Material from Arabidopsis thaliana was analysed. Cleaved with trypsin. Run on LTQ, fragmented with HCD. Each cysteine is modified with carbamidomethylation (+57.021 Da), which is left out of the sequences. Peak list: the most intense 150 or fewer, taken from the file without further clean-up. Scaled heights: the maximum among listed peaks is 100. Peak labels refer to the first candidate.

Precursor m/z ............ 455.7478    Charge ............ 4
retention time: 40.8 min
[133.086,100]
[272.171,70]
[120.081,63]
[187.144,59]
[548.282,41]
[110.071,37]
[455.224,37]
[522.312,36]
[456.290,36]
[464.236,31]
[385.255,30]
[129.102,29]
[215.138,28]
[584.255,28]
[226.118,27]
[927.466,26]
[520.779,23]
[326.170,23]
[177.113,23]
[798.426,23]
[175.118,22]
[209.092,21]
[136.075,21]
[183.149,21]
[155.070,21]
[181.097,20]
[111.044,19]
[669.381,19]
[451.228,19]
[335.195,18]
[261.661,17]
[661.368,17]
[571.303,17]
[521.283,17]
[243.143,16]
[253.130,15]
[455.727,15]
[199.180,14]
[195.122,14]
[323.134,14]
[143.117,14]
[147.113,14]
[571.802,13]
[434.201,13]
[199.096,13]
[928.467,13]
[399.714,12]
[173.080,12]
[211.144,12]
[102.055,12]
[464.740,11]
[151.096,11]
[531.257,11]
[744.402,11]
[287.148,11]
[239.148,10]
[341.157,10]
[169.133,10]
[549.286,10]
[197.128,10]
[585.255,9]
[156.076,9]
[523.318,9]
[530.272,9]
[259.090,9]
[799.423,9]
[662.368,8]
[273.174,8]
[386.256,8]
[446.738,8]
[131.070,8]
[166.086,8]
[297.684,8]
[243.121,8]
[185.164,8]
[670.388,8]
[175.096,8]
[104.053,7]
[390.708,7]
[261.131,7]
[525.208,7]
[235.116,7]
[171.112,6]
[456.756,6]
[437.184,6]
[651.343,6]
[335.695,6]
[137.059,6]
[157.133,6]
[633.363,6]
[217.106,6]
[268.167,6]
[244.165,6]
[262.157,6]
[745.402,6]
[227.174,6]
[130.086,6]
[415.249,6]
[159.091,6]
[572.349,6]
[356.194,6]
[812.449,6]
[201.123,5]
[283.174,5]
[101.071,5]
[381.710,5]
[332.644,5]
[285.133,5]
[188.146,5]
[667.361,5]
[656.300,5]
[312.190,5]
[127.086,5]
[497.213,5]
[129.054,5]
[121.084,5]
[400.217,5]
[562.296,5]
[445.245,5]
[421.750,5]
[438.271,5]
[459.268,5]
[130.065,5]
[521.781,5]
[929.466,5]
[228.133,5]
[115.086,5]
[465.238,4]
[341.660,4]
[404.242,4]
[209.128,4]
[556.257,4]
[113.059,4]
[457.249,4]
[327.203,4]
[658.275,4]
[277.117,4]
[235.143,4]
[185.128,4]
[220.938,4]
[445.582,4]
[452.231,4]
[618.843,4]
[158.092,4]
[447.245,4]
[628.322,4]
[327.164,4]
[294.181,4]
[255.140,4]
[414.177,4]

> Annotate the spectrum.
175.118 is y1+ +R; 272.171 is y2+ +P; 385.255 is y3+ +I; 522.312 is y4+ +H; 261.661 is y4++; 669.381 is y5+ +F; 335.195 is y5++; 798.426 is y6+ +E; 399.714 is y6++; 927.466 is y7+ +E; 464.236 is y7++; 520.779 is y8++ +I; 571.303 is y9++ +T; 158.092 is y1-NH3+; 562.296 is y9-H2O++; 618.843 is y10-H2O++; 667.361 is y11-H2O++; 209.092 is b2-H2O+; 323.134 is b3-H2O+; 451.228 is b4-H2O+; 226.118 is b4-H2O++; 548.282 is b5-H2O+; 661.368 is b6-H2O+; 381.710 is b7-H2O++; 102.055 is a1+; 183.149 is PL-CO internal; 187.144 is LT-CO internal; 197.128 is LT-H2O internal; 211.144 is PL internal; 215.138 is LT internal; 243.143 is NK internal; 259.090 is EE internal; 277.117 is EF internal; 285.133 is FH internal; 294.181 is PLT-H2O internal; 312.190 is PLT internal; 414.177 is EFH internal; 110.071 is immonium H; 120.081 is immonium F; 121.084 is immonium F iso1; 188.146 is LT-CO internal iso1; 273.174 is y2+ iso1; 335.695 is y5++ iso1; 386.256 is y3+ iso1; 400.217 is y6++ iso1; 452.231 is b4-H2O+ iso1; 464.740 is y7++ iso1; 465.238 is y7++ iso2; 521.283 is y8++ iso1; 521.781 is y8++ iso2; 523.318 is y4+ iso1; 549.286 is b5-H2O+ iso1; 571.802 is y9++ iso1; 662.368 is b6-H2O+ iso1; 670.388 is y5+ iso1; 799.423 is y6+ iso1; 928.467 is y7+ iso1; 929.466 is y7+ iso2

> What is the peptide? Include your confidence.
EPNKPLTIEEFHIPR
How sure: 99%
Runners-up: n/a